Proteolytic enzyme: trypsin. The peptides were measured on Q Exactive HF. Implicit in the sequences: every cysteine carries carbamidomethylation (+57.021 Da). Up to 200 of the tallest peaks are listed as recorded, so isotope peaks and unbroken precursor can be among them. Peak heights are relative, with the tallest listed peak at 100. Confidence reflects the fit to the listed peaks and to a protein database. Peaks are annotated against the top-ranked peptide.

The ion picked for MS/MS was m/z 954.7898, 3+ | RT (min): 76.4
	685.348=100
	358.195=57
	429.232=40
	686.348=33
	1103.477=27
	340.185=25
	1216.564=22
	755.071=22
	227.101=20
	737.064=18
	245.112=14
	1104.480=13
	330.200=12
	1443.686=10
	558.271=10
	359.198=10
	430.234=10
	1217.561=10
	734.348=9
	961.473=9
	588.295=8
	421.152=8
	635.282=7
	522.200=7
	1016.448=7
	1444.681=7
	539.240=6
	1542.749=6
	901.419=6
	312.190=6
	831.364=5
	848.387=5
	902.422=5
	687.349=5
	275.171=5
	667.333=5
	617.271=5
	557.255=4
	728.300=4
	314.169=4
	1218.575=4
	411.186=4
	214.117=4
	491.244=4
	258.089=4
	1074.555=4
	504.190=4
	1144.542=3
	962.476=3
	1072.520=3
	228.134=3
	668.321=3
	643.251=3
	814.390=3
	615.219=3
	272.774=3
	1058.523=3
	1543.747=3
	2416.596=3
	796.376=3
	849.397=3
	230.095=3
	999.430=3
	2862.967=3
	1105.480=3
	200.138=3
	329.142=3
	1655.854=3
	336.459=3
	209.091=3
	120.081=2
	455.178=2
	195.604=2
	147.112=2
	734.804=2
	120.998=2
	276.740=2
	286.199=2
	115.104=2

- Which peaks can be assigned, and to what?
  147.112: y1 +K, 275.171: y2 +Q, 491.244: y4 +SE, 588.295: y5 +P, 685.348: y6 +P, 814.390: y7 +E, 901.419: y8 +S, 1016.448: y9 +D, 1103.477: y10 +S, 1216.564: y11 +L, 1443.686: y13 +NI, 1542.749: y14 +V, 245.112: b2 +(ac)-TT, 358.195: b3 +L, 429.232: b4 +A, 558.271: b5 +E, 667.333: y6-18, 796.376: y7-18, 1144.542: y20-17(2+), 227.101: b2-18, 340.185: b3-18, 668.321: b6-18, 330.200: a3, 200.138: int(NI-28), 214.117: int(VN), 228.134: int(NI), 230.095: int(PC-28), 258.089: int(PC), 314.169: int(LAE), 329.142: int(AEQ), 411.186: int(SEPP), 421.152: int(PCY), 522.200: int(PCYT), 539.240: int(PPSEQ), 635.282: int(PCYTL), 734.348: int(PCYTLV), 359.198: b3 iso1, 430.234: b4 iso1, 686.348: y6 iso1, 687.349: y6 iso2, 902.422: y8 iso1, 1104.480: y10 iso1, 1105.480: y10 iso2, 1217.561: y11 iso1, 1218.575: y11 iso2, 1444.681: y13 iso1, 1543.747: y14 iso1

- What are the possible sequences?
  (ac)-TTLAEQPCYTLVNILSDSEPPSEQK
Chance of being right: 90%

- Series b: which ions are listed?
  b2, b3, b4 and b5.

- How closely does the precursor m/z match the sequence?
  Calculation gives m/z 954.7953, hence an error of -5.8 ppm.

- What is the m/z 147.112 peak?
  m/z 147.112 represents y1, namely the last residue (K), charge 1+.

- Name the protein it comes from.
  Coatomer subunit beta (LOC116298079, A0A6P8IBR2, Actinia tenebrosa), residues 2 to 26.